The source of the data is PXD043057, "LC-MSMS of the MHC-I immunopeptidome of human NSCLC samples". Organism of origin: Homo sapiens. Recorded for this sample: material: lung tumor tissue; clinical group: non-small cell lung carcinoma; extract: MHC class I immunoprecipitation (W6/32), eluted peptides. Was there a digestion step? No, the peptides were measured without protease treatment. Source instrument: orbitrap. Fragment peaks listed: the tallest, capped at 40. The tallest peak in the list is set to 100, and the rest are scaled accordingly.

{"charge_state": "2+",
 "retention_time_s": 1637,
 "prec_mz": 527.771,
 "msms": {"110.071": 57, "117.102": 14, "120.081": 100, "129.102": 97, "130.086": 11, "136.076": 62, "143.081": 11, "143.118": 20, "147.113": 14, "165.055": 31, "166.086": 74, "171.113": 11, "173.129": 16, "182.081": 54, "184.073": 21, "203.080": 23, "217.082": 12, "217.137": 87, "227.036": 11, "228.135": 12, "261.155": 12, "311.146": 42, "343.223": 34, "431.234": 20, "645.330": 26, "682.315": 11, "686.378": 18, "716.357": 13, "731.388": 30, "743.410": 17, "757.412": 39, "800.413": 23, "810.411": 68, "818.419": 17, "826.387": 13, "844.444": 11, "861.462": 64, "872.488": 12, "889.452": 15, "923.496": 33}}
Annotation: 120.081 [imm(F)], 217.137 [a2], 166.086 [y1], 810.411 [y7], 861.462 [a8], 923.496 [y8], 731.388 [b6], 800.413 [b7-H2O], 818.419 [b7], 889.452 [b8], 682.315 [y6]
Possible peptides: {"MIKRSDSAF": "99%"}
PTMs: none
Formula: C45H75N13O14S
Calculated monoisotopic mass: 1053.5277 Da
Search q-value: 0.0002
Observed mass: 1053.527 Da